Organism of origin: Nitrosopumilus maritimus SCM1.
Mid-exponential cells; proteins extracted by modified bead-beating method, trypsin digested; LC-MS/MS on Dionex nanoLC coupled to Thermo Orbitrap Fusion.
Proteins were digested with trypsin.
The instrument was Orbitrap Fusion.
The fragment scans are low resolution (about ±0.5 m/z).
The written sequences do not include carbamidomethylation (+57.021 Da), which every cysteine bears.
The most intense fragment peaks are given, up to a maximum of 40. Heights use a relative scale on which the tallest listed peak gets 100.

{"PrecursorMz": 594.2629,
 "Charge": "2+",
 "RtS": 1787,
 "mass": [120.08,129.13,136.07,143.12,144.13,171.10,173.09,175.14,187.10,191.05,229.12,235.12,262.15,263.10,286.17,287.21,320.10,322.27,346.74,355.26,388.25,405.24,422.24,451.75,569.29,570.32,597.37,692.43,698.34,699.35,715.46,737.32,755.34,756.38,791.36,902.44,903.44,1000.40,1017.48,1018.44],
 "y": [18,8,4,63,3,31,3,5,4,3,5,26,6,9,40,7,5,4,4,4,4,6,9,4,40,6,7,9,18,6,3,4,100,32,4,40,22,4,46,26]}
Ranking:
#1 GLDFGEFCSR	0.99
Modifications: only the fixed ones
Formula: C51H74N14O17S
Theoretical neutral mass: 1186.5077 Da
Share of listed intensity explained: 81%
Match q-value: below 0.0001
Protein: Peptidase (Nmar_0333, A9A445)
Protein positions: 91-100
Organism: Nitrosopumilus maritimus
Measured neutral mass: 1186.511 Da
Fragment ions: 120.08 (immonium F), 143.12 (a2+), 171.10 (b2+), 175.14 (y1+), 262.15 (y2+), 286.17 (b3+), 422.24 (y3+), 451.75 (y7++), 569.29 (y4+), 570.32 (y4+ 13C), 698.34 (y5+), 699.35 (y5+ 13C), 737.32 (y6-H2O+), 755.34 (y6+), 756.38 (y6+ 13C), 902.44 (y7+), 903.44 (y7+ 13C), 1000.40 (y8-NH3+), 1017.48 (y8+), 1018.44 (y8+ 13C)